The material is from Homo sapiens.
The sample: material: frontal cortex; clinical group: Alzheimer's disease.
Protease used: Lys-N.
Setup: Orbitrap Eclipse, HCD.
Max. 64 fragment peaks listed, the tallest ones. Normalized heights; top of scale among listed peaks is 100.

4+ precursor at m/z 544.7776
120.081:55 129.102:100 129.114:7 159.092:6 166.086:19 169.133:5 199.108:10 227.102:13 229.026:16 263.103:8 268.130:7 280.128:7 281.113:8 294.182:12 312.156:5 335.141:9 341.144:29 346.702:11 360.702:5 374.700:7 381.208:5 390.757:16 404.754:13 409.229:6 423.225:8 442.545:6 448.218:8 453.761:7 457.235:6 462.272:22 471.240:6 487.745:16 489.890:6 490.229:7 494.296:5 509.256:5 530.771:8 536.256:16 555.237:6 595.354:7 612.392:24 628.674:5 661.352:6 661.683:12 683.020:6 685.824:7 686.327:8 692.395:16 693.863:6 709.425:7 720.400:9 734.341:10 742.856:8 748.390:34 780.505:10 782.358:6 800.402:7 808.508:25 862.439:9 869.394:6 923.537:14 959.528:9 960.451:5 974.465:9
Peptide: KC(cam)EHNLSKPEFNPTSIKF, 0.99
Modified residues: carbamidomethylation on C2 | Calculated mass: 2175.0783 Da | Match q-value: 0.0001 | From protein: Dynactin subunit 4 (DCTN4, Q9UJW0) | Species: Homo sapiens | Neutral mass: 2175.081 Da | Residues the ladder does not order: K1-H4, K8-F11, S15-I16
Fragment ions:
y1	166.086
y2	294.182
y4	494.296
y5	595.354
y6	692.395
y6²⁺	346.702
b4	555.237
b5²⁺	335.141
b6	782.358
b7	869.394
b11²⁺	685.824
b12²⁺	742.856
b12-NH3²⁺	734.341
immonium F	120.081
b11²⁺ 13C	686.327